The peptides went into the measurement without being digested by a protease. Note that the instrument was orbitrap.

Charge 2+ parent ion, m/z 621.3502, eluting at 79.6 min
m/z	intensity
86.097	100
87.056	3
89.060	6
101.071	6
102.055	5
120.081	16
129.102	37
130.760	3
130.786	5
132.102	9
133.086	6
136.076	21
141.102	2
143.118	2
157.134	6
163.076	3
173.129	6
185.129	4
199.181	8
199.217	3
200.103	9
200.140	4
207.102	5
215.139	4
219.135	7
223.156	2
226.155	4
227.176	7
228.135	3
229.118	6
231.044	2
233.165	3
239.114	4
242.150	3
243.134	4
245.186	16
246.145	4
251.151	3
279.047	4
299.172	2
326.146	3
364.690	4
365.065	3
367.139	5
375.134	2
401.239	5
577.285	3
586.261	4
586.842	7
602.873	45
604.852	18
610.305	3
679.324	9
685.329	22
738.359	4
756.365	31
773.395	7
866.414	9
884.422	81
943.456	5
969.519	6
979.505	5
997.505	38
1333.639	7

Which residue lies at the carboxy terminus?
L/I, that is, leucine or isoleucine.

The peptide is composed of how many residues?
11 amino acid residues.

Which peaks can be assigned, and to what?
| m/z | ion |
|---|---|
| 132.102 | y1 |
| 245.186 | y2 |
| 239.114 | b2 |
| 326.146 | b3 |
| 586.261 | b5 |
| 685.329 | b6 |
| 756.365 | b7 |
| 884.422 | b8 |
| 997.505 | b9 |
| 227.176 | y2-H2O |
| 738.359 | b7-H2O |
| 866.414 | b8-H2O |
| 979.505 | b9-H2O |
| 969.519 | a9 |
| 200.103 | AQ internal |
| 242.150 | QI internal |
| 299.172 | VAQ internal |
| 86.097 | imm L/I |
| 101.071 | imm Q |
| 136.076 | imm Y |

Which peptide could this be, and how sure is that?
THSPYVAQILL
Certainty: 99%

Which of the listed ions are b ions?
b2, b3, b5, b6, b7, b8 and b9.

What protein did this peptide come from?
Folliculin-interacting protein 1 (FNIP1, Q8TF40), residues 1156 to 1166 (shared; other genes: 1).

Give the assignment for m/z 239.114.
m/z 239.114 represents b2, namely the first 2 residues (TH), charge 1+.